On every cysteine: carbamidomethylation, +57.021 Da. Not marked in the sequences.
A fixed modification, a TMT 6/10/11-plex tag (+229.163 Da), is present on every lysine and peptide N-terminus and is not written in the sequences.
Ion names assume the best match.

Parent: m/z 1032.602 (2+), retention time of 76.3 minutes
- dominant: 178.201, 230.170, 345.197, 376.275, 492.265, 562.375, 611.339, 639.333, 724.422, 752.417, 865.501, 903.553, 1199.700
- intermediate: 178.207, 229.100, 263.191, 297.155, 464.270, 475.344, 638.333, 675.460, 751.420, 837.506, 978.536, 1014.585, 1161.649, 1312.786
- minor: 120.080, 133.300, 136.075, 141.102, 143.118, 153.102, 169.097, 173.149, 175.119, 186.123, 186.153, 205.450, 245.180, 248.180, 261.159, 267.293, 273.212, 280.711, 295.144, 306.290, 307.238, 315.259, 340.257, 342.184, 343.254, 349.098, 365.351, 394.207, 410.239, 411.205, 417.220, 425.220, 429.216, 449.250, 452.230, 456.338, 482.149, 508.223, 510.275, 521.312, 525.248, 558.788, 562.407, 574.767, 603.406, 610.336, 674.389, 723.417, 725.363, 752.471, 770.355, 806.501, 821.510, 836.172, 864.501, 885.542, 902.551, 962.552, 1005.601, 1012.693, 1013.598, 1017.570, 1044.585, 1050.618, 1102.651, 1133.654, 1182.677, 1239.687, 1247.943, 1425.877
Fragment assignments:
376.275 → y(1)
475.344 → y(2)
562.375 → y(3)
675.460 → y(4)
806.501 → y(5)
903.553 → y(6)
1102.651 → y(8)
1199.700 → y(9)
1312.786 → y(10)
1425.877 → y(11)
345.197 → b(1)
492.265 → b(2)
639.333 → b(3)
752.417 → b(4)
865.501 → b(5)
962.552 → b(6)
1161.649 → b(8)
885.542 → y(6)-18
1013.598 → y(7)-18
1014.585 → y(7)-17
1182.677 → y(9)-17
464.270 → a(2)
611.339 → a(3)
724.422 → a(4)
837.506 → a(5)
1133.654 → a(8)
141.102 → internal PA-28
169.097 → internal PA
229.100 → internal PM
261.159 → internal FL
295.144 → internal FF
297.155 → internal PAQ
342.184 → internal PMI
394.207 → internal PAQP
410.239 → internal LPAQ
429.216 → internal PMIS
521.312 → internal FFLL
525.248 → internal PAQPM
638.333 → internal PAQPMI
120.080 → imm F
230.170 → whole tag
Possible peptides: {"DFFLLPAQPMISVK": "near certain"}
Modifications: only the fixed ones
Intensity explained: 82%
Cleavages seen: 12 of 13
Protein match: Kynurenine 3-monooxygenase (Kmo, Q91WN4)
Residues: 276-289
Observed mass: 2063.189 Da

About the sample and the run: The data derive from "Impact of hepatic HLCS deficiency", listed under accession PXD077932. The material is from Mus musculus. Proteins were subjected to digestion with trypsin. The fragmentation method was HCD, and the measurements were made on Orbitrap Fusion Lumos.